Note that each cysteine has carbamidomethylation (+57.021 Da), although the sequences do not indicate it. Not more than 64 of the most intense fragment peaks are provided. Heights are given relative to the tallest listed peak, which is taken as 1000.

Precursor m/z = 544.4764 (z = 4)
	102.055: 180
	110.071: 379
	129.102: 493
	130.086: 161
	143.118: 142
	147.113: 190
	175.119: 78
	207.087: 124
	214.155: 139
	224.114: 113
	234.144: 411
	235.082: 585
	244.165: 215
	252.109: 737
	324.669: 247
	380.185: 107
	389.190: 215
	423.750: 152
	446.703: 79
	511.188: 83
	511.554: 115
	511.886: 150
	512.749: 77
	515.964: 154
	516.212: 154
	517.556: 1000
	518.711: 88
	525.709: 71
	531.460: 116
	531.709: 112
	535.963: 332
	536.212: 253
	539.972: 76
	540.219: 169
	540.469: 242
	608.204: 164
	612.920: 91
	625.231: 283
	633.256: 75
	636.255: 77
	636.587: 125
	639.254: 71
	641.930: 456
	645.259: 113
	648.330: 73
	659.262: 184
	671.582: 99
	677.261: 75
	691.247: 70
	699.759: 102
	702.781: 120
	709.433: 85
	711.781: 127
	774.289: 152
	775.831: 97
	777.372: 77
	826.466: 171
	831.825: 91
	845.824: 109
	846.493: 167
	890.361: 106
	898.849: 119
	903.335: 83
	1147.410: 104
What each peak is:
  147.113 y1
  234.144 y2
  648.330 y5
  324.669 y5²⁺
  777.372 y6
  389.190 y6²⁺
  446.703 y7²⁺
  633.256 y10²⁺
  775.831 y12²⁺
  517.556 y12³⁺
  890.361 y14²⁺
  612.920 y15³⁺
  641.930 y16³⁺
  515.964 y17⁴⁺
  252.109 b2
  625.231 b6
  699.759 b12²⁺
  129.102 y1-H2O
  130.086 y1-NH3
  380.185 y6-H2O²⁺
  235.082 b2-NH3
  608.204 b6-NH3
  691.247 b12-NH3²⁺
  224.114 a2
  539.972 precursor-H2O⁴⁺
  540.219 precursor-NH3⁴⁺
  102.055 imm(E)
  110.071 imm(H)
  516.212 y17⁴⁺ isotope
  540.469 precursor-NH3⁴⁺ isotope
Candidate: NHSGNDERDEEDEERESK
Estimated probability: 0.99
Formula: C82H127N29O41 | Bond coverage: 11 of 17 | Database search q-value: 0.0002 | Source protein: PHD finger protein 6 (PHF6, Q8IWS0) | Position in protein: 328-345 | Taxon: Homo sapiens | Observed mass: 2173.876 Da | Order taken from the database: N5-D6, E7-R8, D9-E11, E14-E16

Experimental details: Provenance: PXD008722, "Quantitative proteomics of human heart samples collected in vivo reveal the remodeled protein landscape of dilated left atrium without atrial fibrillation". In terms of species, the sample is from Homo sapiens. Sample conditions: material: right atrium biopsy; clinical group: mitral valve regurgitation; fraction: 1. Enzymatic digestion was performed using trypsin. Fragmentation was carried out by HCD, with Q Exactive as the instrument.